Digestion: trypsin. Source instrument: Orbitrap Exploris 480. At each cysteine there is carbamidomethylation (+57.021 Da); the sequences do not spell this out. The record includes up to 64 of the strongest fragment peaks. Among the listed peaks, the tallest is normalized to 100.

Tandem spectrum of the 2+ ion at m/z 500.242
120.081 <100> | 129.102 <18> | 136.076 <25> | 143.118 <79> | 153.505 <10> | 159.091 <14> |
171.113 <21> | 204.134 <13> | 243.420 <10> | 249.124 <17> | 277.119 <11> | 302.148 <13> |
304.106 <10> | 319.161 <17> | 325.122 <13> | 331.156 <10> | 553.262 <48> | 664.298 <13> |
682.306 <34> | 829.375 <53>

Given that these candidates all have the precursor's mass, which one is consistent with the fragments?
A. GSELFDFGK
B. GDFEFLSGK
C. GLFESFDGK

Answer: C

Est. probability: 0.99
Ions assigned: Imm-F = 120.081, y1-H2O = 129.102, a2 = 143.118, b2 = 171.113, y2 = 204.134, internal FE-CO = 249.124, internal FE = 277.119, y3 = 319.161, y5 = 553.262, y6-H2O = 664.298, y6 = 682.306, y7 = 829.375